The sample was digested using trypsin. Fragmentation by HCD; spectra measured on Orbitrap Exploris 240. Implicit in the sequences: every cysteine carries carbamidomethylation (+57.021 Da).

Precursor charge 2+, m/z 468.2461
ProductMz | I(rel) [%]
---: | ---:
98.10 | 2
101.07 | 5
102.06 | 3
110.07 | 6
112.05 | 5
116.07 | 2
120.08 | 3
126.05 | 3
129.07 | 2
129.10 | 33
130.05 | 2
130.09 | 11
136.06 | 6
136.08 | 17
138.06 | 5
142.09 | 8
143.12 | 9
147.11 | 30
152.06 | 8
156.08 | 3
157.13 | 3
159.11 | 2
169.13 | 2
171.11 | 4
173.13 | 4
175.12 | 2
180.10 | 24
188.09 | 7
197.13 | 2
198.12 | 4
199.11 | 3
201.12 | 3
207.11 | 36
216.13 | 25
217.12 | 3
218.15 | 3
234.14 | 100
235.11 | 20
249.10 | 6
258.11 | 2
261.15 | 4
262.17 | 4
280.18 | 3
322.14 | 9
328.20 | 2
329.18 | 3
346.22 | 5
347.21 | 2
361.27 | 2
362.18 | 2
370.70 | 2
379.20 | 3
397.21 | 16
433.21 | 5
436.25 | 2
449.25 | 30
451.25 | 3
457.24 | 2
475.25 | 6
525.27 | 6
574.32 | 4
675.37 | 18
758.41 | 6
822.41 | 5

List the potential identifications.
IM[+15.9949]TVEQAK, probability 0.99

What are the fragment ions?
147.11,y1
218.15,y2
475.25,y4
574.32,y5
675.37,y6
822.41,y7
362.18,b3
129.10,y1-H2O
130.09,y1-NH3
201.12,y2-NH3
329.18,y3-NH3
457.24,y4-H2O
197.13,b2-CH4SO
436.25,parent-CH4SO^2+
101.07,Imm-Q
102.06,Imm-E

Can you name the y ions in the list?
y1, y2, y4, y5, y6 and y7.

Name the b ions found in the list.
b3.